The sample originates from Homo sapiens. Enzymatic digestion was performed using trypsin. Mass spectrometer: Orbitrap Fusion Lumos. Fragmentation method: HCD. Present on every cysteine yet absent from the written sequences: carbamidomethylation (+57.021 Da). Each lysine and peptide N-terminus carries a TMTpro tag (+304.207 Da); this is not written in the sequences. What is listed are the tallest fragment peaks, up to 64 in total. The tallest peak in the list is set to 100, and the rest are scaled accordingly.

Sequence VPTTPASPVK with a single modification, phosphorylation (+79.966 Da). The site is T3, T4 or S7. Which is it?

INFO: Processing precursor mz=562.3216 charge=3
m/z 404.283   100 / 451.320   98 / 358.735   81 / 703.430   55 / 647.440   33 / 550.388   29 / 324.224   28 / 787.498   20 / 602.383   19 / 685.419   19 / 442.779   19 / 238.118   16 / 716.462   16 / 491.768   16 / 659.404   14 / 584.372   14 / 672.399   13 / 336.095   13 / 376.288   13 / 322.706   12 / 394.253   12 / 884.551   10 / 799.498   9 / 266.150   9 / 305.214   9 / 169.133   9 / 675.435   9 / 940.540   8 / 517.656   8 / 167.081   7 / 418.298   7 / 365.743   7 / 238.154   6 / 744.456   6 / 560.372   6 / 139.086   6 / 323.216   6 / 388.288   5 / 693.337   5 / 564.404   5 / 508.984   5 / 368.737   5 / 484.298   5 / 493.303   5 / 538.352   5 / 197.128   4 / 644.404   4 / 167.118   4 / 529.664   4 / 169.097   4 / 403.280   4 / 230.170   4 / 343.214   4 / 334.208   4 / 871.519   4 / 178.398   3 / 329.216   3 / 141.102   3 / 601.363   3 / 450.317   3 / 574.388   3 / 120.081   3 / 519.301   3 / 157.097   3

Looking at y6++ at 491.768, b4 at 703.430 and b6 at 871.519, the match is with S7, not with T4. Take y6++ at 491.768, b3 at 602.383 and b4 at 703.430: this evidence fits S7 and not T3. So it is S7: VPTTPAS[Phospho]PVK.

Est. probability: 0.99
Labelled peaks: {"141.102": "internal PA-CO", "169.097": "internal PA", "169.133": "internal PV-CO", "197.128": "internal PV", "305.214": "tag ion", "324.224": "y3++", "336.095": "internal PAS[Phospho]", "358.735": "y4-H3PO4++", "376.288": "a1", "394.253": "y5-H3PO4++", "404.283": "b1", "442.779": "y6-H3PO4++", "451.320": "y1", "491.768": "y6++", "493.303": "y7-H3PO4++", "529.664": "p-H3PO4+++", "550.388": "y2", "574.388": "a3", "584.372": "b3-H2O", "602.383": "b3", "647.440": "y3", "675.435": "a4", "685.419": "b4-H2O", "703.430": "b4", "716.462": "y4-H3PO4", "787.498": "y5-H3PO4", "871.519": "b6", "884.551": "y6-H3PO4", "940.540": "b7-H3PO4"}